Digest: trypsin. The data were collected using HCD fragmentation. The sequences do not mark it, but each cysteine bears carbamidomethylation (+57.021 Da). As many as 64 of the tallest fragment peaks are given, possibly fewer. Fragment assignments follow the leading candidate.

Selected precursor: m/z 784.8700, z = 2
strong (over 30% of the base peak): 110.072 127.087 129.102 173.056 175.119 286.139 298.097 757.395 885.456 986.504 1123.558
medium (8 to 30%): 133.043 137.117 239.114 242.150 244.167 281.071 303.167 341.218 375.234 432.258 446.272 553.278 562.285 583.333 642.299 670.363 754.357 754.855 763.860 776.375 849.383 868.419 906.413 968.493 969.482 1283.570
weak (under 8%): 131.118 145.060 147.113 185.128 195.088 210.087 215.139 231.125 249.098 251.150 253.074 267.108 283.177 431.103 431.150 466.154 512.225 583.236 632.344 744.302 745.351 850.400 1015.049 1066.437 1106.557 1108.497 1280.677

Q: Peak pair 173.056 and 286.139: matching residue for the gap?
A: Measured gap 113.083 versus residue mass 113.084: a match to leucine or isoleucine (L/I).

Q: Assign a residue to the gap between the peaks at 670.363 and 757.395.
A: Spacing 87.032 -> serine (S), residue mass 87.032.

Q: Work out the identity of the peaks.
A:
| m/z | ion |
|---|---|
| 110.072 | imm(H) |
| 986.504 | y9 |
| 885.456 | y8 |
| 757.395 | y7 |
| 173.056 | b1 |
| 175.119 | y1 |
| 298.097 | int CH |
| 1123.558 | y10 |
| 286.139 | b2 |
| 133.043 | imm(C(cam)) |
| 239.114 | int HT |
| 375.234 | y3 |
| 670.363 | y6 |
| 642.299 | y11++ |
| 446.272 | y4 |
| 553.278 | y10-H2O++ |
| 562.285 | y10++ |
| 583.333 | y5 |
| 868.419 | y8-NH3 |
| 968.493 | y9-H2O |
| 969.482 | y9-NH3 |
| 145.060 | a1 |
| 583.236 | b4 |

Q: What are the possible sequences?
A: (+43.01)-ELCHTQSSHASLR
Match probability: 0.99
Lower-ranked matches: none